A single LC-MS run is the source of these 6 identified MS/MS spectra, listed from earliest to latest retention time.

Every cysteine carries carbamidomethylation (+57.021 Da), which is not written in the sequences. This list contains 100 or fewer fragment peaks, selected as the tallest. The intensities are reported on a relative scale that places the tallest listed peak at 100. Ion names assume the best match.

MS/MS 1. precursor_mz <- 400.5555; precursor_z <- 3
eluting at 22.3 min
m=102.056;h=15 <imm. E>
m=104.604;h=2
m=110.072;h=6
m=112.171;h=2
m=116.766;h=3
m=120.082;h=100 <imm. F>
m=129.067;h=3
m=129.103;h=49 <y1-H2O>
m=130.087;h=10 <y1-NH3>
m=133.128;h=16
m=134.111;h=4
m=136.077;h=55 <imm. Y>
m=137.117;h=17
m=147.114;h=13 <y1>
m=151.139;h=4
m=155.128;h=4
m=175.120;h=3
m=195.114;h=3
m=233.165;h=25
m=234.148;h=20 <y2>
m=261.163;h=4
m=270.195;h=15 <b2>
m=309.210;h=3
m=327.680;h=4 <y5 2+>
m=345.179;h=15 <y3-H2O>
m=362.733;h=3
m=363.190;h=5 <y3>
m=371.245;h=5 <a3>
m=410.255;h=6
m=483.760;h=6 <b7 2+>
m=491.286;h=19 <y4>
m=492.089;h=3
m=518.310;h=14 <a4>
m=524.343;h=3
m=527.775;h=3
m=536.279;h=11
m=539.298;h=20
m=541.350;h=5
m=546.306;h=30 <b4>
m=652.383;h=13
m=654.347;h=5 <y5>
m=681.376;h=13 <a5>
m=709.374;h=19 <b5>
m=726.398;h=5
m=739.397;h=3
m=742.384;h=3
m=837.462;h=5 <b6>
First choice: RIEFYKESK, probability 99%
Matched intensity: 70%
Protein match: Rho GTPase-activating protein 15 (ARHGAP15, Q53QZ3)
Neutral mass: 1198.645 Da

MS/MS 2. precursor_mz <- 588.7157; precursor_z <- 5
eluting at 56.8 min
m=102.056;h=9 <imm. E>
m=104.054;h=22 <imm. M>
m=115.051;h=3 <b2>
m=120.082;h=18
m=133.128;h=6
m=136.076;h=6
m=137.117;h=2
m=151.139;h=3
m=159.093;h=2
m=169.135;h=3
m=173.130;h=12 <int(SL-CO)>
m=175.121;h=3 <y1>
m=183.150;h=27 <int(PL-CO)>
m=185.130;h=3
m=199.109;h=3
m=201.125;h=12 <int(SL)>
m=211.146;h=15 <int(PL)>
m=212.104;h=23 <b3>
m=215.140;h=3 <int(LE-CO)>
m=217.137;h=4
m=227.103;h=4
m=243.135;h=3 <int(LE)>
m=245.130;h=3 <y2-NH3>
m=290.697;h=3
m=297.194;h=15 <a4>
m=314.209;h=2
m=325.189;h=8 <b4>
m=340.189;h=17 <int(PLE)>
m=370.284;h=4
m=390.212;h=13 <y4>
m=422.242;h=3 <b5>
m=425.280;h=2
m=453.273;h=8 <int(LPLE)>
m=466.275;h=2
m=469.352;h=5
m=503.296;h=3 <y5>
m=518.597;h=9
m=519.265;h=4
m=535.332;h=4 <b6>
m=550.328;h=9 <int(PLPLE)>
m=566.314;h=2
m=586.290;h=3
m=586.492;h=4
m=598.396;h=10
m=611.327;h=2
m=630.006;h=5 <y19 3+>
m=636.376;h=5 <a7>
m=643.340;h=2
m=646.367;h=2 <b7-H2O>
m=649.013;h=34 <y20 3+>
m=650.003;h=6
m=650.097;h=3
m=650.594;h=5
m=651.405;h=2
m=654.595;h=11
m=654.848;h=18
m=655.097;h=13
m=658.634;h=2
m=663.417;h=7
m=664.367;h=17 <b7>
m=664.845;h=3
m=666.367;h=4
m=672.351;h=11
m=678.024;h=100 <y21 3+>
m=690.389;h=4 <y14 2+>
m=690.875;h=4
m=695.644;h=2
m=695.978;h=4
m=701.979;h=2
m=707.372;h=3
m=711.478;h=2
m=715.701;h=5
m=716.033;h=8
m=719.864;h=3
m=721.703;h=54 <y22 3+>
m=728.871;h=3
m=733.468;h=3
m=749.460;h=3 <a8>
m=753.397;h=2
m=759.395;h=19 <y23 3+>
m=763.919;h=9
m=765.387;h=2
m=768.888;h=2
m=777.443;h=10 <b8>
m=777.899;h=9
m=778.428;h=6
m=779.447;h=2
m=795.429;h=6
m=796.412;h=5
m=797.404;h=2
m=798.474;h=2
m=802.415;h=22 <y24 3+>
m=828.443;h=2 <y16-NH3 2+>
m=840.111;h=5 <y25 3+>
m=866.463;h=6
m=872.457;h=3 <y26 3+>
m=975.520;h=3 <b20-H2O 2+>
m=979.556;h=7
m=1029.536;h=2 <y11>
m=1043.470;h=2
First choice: GGPLPLEIMSGGGTHRPPRGPPSTSLGASR, probability 90%
Matched intensity: 63%
Protein match: Unconventional myosin-If (MYO1F, O00160)
Neutral mass: 2938.542 Da

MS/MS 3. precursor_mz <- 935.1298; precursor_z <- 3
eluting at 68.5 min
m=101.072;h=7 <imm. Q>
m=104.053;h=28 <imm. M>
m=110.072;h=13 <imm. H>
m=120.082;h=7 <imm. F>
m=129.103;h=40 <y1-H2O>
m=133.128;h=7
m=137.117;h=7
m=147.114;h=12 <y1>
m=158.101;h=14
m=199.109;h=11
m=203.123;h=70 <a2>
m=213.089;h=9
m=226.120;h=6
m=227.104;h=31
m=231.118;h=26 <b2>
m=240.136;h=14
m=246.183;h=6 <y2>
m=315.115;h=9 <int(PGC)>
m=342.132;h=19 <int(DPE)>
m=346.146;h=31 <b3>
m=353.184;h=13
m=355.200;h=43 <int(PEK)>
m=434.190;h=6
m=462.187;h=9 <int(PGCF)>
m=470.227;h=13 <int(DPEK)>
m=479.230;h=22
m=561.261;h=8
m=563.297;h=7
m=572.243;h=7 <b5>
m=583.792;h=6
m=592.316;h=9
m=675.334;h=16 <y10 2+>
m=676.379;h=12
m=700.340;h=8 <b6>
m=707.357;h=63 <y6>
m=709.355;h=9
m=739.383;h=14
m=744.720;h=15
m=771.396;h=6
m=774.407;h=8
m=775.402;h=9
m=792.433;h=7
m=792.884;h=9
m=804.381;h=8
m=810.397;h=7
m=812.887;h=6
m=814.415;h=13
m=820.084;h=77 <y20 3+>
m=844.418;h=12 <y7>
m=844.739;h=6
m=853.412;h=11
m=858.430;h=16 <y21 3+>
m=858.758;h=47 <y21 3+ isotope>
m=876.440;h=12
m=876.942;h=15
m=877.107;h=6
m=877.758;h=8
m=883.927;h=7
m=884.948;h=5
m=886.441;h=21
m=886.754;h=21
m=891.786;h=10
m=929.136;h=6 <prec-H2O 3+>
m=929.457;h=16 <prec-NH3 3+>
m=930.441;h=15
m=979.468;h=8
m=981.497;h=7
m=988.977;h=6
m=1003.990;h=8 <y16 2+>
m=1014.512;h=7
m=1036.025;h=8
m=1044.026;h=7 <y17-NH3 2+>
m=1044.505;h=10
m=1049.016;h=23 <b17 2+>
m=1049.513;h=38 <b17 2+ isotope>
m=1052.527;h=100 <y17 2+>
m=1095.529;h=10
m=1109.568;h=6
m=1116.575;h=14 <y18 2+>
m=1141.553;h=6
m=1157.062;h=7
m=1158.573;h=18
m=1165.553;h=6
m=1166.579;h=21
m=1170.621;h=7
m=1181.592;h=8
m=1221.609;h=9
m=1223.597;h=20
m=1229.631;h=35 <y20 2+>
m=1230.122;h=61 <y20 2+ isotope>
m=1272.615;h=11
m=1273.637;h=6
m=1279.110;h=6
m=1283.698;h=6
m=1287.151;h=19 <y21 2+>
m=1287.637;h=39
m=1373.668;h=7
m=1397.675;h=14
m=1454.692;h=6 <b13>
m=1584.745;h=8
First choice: MVDPEKPQLGMIDRWYHPGCFVK, probability 99%
Matched intensity: 57%
Protein match: Poly [ADP-ribose] polymerase 1 (PARP1, P09874)
Neutral mass: 2802.368 Da

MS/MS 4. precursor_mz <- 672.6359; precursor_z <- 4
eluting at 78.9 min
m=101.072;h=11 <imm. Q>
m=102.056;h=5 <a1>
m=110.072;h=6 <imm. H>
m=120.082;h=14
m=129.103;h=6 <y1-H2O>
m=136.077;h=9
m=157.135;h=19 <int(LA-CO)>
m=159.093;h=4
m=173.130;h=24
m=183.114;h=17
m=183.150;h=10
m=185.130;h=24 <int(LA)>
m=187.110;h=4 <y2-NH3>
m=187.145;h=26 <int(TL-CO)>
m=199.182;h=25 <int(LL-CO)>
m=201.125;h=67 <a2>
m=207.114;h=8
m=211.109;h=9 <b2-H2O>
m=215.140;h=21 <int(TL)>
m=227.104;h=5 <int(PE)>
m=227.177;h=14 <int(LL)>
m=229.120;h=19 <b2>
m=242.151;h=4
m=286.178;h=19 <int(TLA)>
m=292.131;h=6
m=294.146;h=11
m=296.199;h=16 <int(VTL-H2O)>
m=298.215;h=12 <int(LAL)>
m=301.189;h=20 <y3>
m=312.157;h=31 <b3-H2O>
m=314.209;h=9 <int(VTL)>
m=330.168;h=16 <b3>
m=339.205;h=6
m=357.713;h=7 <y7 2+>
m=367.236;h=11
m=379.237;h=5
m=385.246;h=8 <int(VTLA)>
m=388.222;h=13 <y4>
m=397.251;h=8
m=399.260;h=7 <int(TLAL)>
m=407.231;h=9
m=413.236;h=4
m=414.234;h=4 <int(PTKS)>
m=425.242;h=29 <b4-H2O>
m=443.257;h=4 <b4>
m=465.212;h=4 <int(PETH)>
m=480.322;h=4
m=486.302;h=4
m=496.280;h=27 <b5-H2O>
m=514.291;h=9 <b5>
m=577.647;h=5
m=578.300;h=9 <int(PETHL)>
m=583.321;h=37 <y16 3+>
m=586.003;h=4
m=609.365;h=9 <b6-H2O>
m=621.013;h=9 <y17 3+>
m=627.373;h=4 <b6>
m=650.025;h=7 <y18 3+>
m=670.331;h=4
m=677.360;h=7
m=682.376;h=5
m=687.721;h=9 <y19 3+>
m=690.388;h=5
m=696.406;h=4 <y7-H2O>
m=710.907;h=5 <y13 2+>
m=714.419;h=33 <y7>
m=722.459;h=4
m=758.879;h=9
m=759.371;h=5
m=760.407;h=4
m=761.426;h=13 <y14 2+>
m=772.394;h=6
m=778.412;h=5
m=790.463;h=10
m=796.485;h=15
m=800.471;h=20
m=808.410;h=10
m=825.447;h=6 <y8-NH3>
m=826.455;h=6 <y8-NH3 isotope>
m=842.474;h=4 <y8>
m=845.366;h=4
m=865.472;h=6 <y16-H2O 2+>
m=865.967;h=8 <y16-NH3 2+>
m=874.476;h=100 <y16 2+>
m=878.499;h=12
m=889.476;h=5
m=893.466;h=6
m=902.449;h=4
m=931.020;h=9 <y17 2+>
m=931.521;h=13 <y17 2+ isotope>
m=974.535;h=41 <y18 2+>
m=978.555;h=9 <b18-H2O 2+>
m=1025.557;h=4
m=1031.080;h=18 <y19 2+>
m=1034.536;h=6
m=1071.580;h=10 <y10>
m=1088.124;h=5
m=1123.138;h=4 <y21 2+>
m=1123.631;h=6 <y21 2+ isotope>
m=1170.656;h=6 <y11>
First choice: EVTLALLSLPETHLVTQQPTKSPGK, probability 99%
Matched intensity: 73%
Protein match: Nucleolar pre-ribosomal-associated protein 1 (URB1, O60287)
Neutral mass: 2686.514 Da

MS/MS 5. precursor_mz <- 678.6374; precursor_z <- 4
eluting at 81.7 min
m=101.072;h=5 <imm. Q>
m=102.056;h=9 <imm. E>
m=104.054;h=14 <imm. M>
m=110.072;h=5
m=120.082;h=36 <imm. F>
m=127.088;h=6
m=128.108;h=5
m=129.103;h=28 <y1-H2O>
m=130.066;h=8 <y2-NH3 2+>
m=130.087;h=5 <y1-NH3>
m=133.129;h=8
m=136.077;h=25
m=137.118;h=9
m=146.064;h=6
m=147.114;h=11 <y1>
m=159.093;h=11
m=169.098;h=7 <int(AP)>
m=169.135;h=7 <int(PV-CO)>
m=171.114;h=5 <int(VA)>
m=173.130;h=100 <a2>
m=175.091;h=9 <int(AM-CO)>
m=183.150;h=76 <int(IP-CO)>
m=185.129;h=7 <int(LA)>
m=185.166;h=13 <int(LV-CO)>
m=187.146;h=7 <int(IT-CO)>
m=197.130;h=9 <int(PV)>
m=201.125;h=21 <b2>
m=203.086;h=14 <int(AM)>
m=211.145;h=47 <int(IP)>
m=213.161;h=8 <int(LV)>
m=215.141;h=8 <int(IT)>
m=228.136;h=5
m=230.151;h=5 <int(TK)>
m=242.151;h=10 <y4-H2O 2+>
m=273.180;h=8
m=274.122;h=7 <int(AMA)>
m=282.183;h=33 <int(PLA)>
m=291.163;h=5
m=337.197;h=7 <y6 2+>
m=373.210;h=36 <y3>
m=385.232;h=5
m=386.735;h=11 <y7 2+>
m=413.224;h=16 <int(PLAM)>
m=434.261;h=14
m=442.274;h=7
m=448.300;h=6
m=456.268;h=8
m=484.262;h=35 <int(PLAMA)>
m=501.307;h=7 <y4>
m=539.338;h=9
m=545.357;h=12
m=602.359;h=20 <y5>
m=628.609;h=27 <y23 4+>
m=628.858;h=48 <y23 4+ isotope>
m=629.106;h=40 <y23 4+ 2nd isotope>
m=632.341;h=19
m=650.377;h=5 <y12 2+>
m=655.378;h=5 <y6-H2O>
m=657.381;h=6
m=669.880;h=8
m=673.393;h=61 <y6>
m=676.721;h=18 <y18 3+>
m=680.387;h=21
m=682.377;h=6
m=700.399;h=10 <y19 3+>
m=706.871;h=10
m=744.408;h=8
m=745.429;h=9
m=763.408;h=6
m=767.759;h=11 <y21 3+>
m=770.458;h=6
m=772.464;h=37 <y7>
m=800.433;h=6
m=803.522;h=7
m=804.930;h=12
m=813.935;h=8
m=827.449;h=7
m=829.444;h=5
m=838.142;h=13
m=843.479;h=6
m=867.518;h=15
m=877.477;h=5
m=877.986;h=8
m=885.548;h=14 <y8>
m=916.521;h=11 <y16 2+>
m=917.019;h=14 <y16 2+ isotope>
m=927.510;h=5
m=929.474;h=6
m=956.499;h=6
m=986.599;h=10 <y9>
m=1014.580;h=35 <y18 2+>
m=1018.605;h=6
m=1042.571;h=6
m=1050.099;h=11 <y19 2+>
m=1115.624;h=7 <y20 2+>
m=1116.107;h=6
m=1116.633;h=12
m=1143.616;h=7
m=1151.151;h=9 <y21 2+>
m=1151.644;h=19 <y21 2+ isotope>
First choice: SIPLAMAPVFEQKAEITLVATKPEK, probability 99%
Matched intensity: 72%
Protein match: Coatomer subunit gamma-2 (COPG2, Q9UBF2)
Neutral mass: 2710.520 Da

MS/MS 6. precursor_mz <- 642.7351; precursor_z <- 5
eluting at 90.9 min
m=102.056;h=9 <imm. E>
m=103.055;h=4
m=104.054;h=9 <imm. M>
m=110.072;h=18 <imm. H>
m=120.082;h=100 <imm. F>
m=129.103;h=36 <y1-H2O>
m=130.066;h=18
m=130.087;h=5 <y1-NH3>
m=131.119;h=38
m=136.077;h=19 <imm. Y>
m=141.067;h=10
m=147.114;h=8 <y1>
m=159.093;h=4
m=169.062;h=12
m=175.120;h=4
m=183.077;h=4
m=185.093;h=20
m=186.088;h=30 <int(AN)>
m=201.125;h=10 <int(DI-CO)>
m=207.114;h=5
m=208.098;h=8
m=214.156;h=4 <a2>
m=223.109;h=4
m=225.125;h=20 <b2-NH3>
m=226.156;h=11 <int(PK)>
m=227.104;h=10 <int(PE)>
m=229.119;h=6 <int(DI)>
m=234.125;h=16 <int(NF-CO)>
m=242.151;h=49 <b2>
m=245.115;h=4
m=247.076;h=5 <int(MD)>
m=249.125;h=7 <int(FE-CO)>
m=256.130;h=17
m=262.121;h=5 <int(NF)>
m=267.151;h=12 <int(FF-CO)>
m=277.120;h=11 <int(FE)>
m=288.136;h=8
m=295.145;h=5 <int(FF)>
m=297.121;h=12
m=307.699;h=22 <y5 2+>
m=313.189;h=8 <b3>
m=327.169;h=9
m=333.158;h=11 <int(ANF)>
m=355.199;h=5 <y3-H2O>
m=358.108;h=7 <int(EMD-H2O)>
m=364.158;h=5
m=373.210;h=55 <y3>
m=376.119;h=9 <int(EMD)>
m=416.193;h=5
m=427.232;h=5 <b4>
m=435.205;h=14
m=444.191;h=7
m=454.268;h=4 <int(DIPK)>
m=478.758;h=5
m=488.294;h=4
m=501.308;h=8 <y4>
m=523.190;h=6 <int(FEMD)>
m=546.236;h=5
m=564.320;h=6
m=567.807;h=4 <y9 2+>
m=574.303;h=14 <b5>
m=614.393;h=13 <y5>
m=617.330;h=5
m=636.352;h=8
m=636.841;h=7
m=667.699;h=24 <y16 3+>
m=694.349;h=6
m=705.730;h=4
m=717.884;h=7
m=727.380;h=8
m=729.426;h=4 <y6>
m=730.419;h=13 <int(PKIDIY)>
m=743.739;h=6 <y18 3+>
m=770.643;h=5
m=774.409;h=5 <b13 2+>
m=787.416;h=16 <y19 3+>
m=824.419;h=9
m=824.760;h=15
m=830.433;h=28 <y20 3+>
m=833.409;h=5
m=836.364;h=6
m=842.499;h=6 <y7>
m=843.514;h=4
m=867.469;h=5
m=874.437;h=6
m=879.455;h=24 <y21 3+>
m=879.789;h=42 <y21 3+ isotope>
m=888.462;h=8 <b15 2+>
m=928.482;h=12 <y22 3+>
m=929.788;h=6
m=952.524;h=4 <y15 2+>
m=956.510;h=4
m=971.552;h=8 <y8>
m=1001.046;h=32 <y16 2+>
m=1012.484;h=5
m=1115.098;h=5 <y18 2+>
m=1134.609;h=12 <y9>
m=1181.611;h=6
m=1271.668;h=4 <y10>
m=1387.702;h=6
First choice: LQANFFEMDIPKIDIYHYELDIKPEK, probability 99%
Matched intensity: 70%
Protein match: Protein argonaute-2 (AGO2, Q9UKV8)
Neutral mass: 3208.639 Da

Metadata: The biological source of the sample is Homo sapiens. The sample: extract: whole proteome; method: triplex SILAC (light/medium/heavy), basic reversed-phase fractionation, Q Exactive; silac mix: light DMSO, medium lenalidomide 1 uM, heavy lenalidomide 10 uM; fraction: 23. The sample was digested using trypsin. Which fragmentation method? HCD.